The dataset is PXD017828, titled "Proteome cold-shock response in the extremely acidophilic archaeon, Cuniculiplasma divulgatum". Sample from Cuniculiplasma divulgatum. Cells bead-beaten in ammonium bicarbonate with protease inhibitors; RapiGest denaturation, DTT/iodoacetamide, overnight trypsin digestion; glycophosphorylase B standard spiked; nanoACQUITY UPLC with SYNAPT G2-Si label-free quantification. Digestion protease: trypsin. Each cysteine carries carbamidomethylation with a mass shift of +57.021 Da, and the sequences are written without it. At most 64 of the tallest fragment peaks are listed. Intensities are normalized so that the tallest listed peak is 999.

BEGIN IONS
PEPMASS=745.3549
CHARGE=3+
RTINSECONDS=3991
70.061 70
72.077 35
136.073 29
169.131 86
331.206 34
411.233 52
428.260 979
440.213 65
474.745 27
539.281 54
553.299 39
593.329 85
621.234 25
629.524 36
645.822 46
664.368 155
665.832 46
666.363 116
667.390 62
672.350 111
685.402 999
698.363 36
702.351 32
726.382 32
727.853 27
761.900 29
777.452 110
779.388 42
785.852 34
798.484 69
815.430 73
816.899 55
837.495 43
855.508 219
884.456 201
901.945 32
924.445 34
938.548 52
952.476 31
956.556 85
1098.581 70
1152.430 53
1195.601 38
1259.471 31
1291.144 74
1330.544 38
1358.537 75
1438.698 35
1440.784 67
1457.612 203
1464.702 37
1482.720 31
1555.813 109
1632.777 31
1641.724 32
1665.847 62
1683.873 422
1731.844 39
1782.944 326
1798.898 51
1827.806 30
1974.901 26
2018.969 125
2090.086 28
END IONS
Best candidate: SQDTAVGDGTTTSVVLAGEFLK with a potassium ion in place of a proton (+37.956 Da); the site is not settled
Certainty: probable, 90%
Could also be: none
Explained peaks:
- 593.329: y5
- 664.368: y6
- 777.452: y7
- 779.388: y15-H2O(2+)
- 816.899: y16(2+)
- 901.945: y18(2+)
- 952.476: y19(2+)
- 1259.471: b13
- 1330.544: a14
- 1358.537: b14
- 1457.612: b15
- 1632.777: y16
- 1641.724: b17
- 1731.844: y17
- 1827.806: b19
- 1974.901: b20
- 2018.969: y20